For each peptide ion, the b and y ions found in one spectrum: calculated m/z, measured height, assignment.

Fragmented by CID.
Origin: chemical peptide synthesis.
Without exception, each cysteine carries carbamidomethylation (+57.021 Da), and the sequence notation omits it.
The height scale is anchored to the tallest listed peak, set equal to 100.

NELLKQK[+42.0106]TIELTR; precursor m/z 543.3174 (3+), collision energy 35
244.093 | 15 b2 / 276.167 | 2 y2 / 316.192 | 2 y5 2+ / 357.177 | 17 b3 / 363.711 | 1 b6 2+ /
389.251 | 6 y3 / 448.764 | 7 b7 2+ / 451.769 | 3 y7 2+ / 470.261 | 8 b4 / 499.287 | 10 b8 2+ /
515.798 | 3 y8 2+ / 518.293 | 21 y4 / 555.830 | 3 b9 2+ / 579.846 | 28 y9 2+ / 620.351 | 5 b10 2+ /
631.377 | 12 y5 / 636.388 | 40 y10 2+ / 676.893 | 3 b11 2+ / 692.930 | 100 y11 2+ / 726.414 | 1 b6 /
727.417 | 2 b12 2+ / 732.425 | 10 y6 / 757.451 | 2 y12 2+ / 896.520 | 1 b7 / 997.568 | 2 b8

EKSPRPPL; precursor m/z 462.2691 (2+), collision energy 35
229.155 | 2 y2 / 258.145 | 10 b2 / 299.669 | 2 b5 2+ / 326.207 | 15 y3 / 333.700 | 6 y6 2+ /
345.177 | 17 b3 / 396.722 | 28 b7 2+ / 397.748 | 21 y7 2+ / 442.230 | 4 b4 / 482.309 | 6 y4 /
579.361 | 56 y5 / 598.331 | 4 b5 / 666.393 | 100 y6 / 792.436 | 2 b7

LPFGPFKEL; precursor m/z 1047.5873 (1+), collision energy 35
389.239 | 8 y3 / 415.234 | 2 b4 / 512.287 | 1 b5 / 536.308 | 2 y4 / 633.361 | 16 y5 /
659.355 | 20 b6 / 690.382 | 82 y6 / 787.450 | 100 b7 / 837.451 | 37 y7 / 916.493 | 51 b8 /
934.503 | 58 y8

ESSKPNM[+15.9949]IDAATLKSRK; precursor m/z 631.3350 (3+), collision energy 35
303.214 | 3 y2 / 316.216 | 2 y5 2+ / 366.740 | 5 y6 2+ / 390.246 | 13 y3 / 395.674 | 3 b7 2+ /
402.259 | 3 y7 2+ / 437.777 | 24 y8 2+ / 495.291 | 3 y9 2+ / 509.729 | 5 b9 2+ / 518.341 | 15 y4 /
529.262 | 3 b5 / 545.248 | 5 b10 2+ / 551.833 | 10 y10 2+ / 580.766 | 3 b11 2+ / 625.350 | 29 y11 2+ /
643.305 | 3 b6 / 682.372 | 5 y12 2+ / 687.832 | 3 b13 2+ / 730.898 | 100 y13 2+ / 732.473 | 26 y6 /
751.880 | 5 b14 2+ / 790.340 | 2 b7 / 794.946 | 5 y14 2+ / 795.396 | 2 b15 2+ / 803.510 | 6 y7 /
838.462 | 5 y15 2+ / 873.446 | 21 b16 2+ / 874.547 | 11 y8 / 881.978 | 3 y16 2+ / 903.424 | 3 b8 /
989.574 | 3 y9 / 1018.451 | 6 b9

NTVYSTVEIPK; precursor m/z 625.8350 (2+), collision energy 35
216.098 | 11 b2 / 244.166 | 17 y2 / 315.166 | 20 b3 / 343.708 | 1 y6 2+ / 357.250 | 10 y3 /
387.224 | 2 y7 2+ / 468.755 | 3 y8 2+ / 478.230 | 16 b4 / 486.292 | 11 y4 / 518.290 | 6 y9 2+ /
565.262 | 6 b5 / 568.814 | 13 y10 2+ / 585.361 | 14 y5 / 666.309 | 3 b6 / 686.408 | 9 y6 /
765.378 | 5 b7 / 773.440 | 33 y7 / 894.420 | 13 b8 / 936.504 | 100 y8 / 1007.504 | 26 b9 /
1035.572 | 23 y9 / 1104.557 | 6 b10

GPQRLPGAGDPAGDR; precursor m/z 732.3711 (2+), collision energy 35
439.241 | 2 b4 / 456.712 | 3 y10 2+ / 515.257 | 91 y5 / 552.325 | 2 b5 / 912.417 | 5 y10 /
949.485 | 100 b10 / 1025.501 | 2 y11 / 1289.623 | 8 b14